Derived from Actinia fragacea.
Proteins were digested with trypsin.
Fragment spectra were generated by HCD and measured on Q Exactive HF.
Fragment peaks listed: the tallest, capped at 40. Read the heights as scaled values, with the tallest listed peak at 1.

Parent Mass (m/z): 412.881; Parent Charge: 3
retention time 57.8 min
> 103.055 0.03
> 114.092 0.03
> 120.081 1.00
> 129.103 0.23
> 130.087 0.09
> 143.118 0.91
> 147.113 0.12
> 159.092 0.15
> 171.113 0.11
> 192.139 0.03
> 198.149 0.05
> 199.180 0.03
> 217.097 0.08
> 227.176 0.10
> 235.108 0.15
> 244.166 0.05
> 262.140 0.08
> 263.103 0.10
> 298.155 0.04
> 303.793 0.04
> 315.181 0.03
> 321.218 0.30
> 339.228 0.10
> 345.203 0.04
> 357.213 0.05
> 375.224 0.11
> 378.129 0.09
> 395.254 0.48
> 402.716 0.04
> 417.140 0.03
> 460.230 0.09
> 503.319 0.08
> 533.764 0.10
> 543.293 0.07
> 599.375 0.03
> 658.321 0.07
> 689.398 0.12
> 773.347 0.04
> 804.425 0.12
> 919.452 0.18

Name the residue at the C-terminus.
K, lysine.

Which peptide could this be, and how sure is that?
1) GLFDDWKLDK, probability 99%

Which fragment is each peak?
120.081 [Imm-F], 129.103 [y1-H2O], 130.087 [y1-NH3], 143.118 [a2], 147.113 [y1], 159.092 [Imm-W], 171.113 [b2], 235.108 [internal FD-CO], 262.140 [y2], 263.103 [internal FD], 315.181 [internal WK], 345.203 [y5^2], 357.213 [y3-H2O], 375.224 [y3], 378.129 [internal FDD], 402.716 [y6^2], 417.140 [internal DDW], 460.230 [y7^2], 503.319 [y4], 533.764 [y8^2], 543.293 [internal DWKL], 689.398 [y5], 804.425 [y6], 919.452 [y7]

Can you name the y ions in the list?
y1, y2, y3, y4, y5, y6, y7 and y8.

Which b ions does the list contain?
b2.